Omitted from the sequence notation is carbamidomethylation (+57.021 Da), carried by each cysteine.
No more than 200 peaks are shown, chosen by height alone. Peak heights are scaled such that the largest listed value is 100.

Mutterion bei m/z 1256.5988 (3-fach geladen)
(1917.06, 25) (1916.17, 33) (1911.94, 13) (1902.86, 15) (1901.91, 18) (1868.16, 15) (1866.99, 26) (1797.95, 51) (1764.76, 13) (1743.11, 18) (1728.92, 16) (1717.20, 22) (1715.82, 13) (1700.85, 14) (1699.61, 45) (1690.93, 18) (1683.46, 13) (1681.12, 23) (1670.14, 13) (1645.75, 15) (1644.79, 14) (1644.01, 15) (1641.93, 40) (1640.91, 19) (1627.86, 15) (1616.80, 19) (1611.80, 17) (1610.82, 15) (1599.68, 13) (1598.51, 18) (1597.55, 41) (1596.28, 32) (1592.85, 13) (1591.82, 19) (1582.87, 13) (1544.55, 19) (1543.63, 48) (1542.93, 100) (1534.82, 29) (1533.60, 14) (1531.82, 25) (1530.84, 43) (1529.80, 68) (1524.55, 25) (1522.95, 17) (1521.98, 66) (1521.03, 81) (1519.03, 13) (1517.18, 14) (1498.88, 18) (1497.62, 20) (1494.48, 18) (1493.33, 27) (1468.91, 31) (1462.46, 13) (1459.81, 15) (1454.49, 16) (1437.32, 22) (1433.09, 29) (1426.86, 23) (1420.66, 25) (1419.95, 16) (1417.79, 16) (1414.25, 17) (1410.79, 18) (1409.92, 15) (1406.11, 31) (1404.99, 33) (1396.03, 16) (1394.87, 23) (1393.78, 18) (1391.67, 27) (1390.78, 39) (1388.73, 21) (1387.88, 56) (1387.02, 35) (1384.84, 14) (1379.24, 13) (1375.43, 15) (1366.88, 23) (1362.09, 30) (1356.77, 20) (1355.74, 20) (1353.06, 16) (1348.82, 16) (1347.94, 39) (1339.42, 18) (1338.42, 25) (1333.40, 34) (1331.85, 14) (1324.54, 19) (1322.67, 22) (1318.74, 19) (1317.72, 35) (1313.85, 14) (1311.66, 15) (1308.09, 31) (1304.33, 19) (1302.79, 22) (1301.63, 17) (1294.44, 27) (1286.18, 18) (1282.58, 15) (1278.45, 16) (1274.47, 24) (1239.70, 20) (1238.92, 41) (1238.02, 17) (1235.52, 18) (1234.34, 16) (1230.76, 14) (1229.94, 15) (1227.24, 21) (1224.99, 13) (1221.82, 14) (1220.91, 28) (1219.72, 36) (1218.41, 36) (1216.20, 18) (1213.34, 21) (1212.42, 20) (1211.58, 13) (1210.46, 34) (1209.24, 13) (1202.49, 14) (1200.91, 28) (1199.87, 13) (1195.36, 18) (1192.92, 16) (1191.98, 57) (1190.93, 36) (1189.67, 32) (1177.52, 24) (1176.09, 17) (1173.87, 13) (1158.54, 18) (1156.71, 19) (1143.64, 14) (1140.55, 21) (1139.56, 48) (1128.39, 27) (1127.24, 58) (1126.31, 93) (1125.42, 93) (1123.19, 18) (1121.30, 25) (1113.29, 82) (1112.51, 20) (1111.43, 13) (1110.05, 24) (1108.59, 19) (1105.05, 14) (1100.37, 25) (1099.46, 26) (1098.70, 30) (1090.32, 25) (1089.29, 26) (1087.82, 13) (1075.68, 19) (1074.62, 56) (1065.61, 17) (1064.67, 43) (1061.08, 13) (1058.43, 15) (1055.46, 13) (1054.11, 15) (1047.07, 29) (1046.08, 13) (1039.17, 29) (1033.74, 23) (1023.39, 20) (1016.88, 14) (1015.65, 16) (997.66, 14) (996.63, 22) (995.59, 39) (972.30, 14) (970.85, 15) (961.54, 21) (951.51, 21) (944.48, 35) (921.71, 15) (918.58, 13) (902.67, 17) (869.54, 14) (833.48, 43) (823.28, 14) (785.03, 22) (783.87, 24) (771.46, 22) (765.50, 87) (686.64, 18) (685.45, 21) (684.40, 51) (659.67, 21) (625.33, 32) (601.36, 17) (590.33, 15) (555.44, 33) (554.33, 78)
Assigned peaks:
m/z 590.33: y_5+
m/z 833.48: y_7+
m/z 961.54: y_8+
m/z 1074.62: y_9+
m/z 1189.67: y_10+
m/z 1317.72: y_11+
m/z 1529.80: y_13+
m/z 1644.79: y_14+
m/z 1715.82: y_15+
m/z 1901.91: y_16+
m/z 951.51: y_16++
m/z 1064.67: y_18++
m/z 1493.33: y_26++
m/z 1542.93: y_27++
m/z 1699.61: y_30++
m/z 684.40: b_6+
m/z 995.59: b_9+
m/z 1139.56: b_11+
m/z 1640.91: b_15+
m/z 1866.99: b_17+
m/z 1347.94: b_24++
m/z 765.50: b_7-H2O+ or y_13++
m/z 685.45: b_6+ M+1
m/z 996.63: b_9+ M+1
m/z 1075.68: y_9+ M+1
m/z 1140.55: b_11+ M+1
m/z 1318.74: y_11+ M+1
m/z 1530.84: y_13+ M+1
m/z 1645.75: y_14+ M+1
m/z 1868.16: b_17+ M+1
m/z 1902.86: y_16+ M+1
ID: ITRPTDVPDSGLLCDLLWADPDKDIQGWGENDR, 0.90
Chemical formula: C163H251N45O56S; Theoretical neutral mass: 3766.7897 Da; Precursor mass error: -4.0 ppm; Share of listed intensity explained: 21%; Cleavages seen: 16 of 32; Taxon: Chlamydomonas reinhardtii

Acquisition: Organism(s): Chlamydomonas reinhardtii. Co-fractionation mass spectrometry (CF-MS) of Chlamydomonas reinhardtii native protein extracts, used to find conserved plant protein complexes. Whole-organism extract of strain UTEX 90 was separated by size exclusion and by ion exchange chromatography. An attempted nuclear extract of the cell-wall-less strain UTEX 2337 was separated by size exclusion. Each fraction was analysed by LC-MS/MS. Sample details: run type: fraction series; strain: UTEX 2337 (cell wall-less); material: whole cells; extract: nuclear extract (CelLytic PN kit); method: size exclusion fractionation (BioSep-SEC-s4000), Orbitrap Fusion; fraction: 34. Proteolysis: trypsin. Fragment m/z values are accurate only to about 0.5.